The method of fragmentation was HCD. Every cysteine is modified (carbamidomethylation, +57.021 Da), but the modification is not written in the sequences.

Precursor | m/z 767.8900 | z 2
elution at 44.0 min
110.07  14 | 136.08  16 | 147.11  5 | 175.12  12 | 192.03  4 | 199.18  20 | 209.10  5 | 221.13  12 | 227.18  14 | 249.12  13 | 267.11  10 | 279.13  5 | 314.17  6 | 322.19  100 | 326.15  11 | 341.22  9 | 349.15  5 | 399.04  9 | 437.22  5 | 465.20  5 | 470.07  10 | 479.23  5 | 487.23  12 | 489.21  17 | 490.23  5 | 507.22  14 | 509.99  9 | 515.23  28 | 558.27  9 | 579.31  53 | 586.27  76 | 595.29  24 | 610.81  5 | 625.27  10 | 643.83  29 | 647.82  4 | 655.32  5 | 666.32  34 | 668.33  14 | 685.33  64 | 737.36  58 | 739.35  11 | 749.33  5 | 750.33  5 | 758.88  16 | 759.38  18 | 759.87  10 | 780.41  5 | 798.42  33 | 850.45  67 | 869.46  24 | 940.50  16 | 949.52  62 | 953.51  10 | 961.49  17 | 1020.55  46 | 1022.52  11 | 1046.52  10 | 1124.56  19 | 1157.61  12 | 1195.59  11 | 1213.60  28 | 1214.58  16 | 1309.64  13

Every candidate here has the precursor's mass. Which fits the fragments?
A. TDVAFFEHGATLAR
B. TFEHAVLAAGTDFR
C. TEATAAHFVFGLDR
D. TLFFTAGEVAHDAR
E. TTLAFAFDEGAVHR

Option B, TFEHAVLAAGTDFR.

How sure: 99%
Peak assignments: 322.19: y2, 586.27: b5, 850.45: y8, 685.33: b6, 949.52: y9, 737.36: y7, 579.31: y11++, 1020.55: y10, 666.32: y6, 798.42: b7, 643.83: y12++, 1213.60: b12, 515.23: b4, 595.29: y5, 869.46: b8, 759.38: parent-NH3++, 758.88: parent-H2O++, 940.50: b9, 110.07: H immonium, 249.12: b2, 221.13: a2, 175.12: y1, 487.23: a4, 1157.61: y11, 267.11: internal EH, 558.27: a5, 209.10: internal HA, 437.22: y3, 780.41: b7-H2O